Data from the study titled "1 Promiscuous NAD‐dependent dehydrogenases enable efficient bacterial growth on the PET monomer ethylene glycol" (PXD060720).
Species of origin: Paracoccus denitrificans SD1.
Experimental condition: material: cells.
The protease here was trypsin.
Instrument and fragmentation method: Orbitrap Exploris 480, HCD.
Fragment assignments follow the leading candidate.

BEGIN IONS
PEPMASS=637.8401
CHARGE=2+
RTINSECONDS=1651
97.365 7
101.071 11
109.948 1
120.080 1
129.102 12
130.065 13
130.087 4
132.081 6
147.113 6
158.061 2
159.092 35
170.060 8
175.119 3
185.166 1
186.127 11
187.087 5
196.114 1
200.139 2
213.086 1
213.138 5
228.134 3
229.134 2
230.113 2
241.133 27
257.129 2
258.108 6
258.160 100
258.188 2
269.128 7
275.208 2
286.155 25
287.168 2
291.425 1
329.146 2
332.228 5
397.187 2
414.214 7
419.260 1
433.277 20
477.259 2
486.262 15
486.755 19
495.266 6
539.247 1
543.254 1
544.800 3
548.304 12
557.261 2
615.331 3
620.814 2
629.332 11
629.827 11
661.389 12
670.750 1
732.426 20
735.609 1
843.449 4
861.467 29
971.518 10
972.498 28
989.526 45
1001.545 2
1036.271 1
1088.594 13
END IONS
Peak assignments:
- imm. Q, 101.071
- y1-H2O, 129.102
- y1-NH3, 130.087
- y1, 147.113
- imm. W, 159.092
- int. VQ-CO, 200.139
- int. VQ, 228.134
- int. QE-CO, 230.113
- int. QE, 258.108
- a2, 258.160
- y2, 275.208
- b2, 286.155
- int. QEA, 329.146
- y3, 332.228
- b3-NH3, 397.187
- b3, 414.214
- y4, 433.277
- y9-H2O++, 486.262
- y9-NH3++, 486.755
- y9++, 495.266
- b4, 543.254
- y10++, 544.800
- y5, 548.304
- prec-NH3++, 629.332
- y6, 661.389
- y7, 732.426
- y8-H2O, 843.449
- y8, 861.467
- y9-H2O, 971.518
- y9-NH3, 972.498
- y9, 989.526
- y10, 1088.594
Proposed sequence: WVQEALDTGKK
Match confidence: 99%
Other contenders: none close
Chemical formula: C57H91N15O18; Error: -0.8 ppm; Bonds covered: 10 of 10; Taxon: Paracoccus denitrificans; Stretches of unproven order: none